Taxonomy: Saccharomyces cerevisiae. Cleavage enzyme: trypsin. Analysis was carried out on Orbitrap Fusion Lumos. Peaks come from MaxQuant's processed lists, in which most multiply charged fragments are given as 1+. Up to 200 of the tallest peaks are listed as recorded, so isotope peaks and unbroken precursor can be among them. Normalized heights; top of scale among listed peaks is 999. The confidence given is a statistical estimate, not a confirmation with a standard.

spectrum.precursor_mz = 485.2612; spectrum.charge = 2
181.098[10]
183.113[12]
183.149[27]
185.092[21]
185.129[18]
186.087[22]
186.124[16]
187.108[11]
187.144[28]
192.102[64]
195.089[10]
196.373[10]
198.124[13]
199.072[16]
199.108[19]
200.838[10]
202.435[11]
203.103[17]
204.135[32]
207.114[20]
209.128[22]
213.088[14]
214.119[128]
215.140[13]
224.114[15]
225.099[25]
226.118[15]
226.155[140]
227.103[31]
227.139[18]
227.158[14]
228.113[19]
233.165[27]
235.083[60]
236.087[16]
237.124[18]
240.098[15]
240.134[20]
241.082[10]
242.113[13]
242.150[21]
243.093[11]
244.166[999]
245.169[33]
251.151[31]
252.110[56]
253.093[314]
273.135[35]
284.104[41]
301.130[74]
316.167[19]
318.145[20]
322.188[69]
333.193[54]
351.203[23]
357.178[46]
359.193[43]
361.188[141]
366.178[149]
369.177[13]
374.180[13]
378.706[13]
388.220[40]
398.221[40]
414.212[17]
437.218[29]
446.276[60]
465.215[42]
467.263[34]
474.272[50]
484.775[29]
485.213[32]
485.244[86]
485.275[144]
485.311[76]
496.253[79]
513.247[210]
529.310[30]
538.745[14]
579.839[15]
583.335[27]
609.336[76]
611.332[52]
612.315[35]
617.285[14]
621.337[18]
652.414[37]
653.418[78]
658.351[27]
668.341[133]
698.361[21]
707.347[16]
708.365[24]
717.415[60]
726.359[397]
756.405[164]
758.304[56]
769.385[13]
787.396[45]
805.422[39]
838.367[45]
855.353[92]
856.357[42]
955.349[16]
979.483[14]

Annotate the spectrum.
185.092: int DP-28, 186.124: a(3), 213.088: int DP, 214.119: b(3), 225.099: int HD-28, 226.155: y(2)-18, 227.139: y(2)-17, 227.158: y(2)-18 iso1, 244.166: y(2), 245.169: y(2) iso1, 251.151: int IH, 253.093: int HD, 333.193: a(4), 359.193: y(3), 361.188: b(4), 366.178: int IHD, 378.706: y(6)^2, 398.221: int FIH, 446.276: a(5), 474.272: b(5), 496.253: y(4), 513.247: int FIHD, 583.335: a(6), 609.336: y(5), 611.332: b(6), 698.361: a(7), 726.359: b(7), 756.405: y(6)

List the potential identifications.
* GGVFIHDPK | firm

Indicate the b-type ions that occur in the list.
b3, b4, b5, b6 and b7.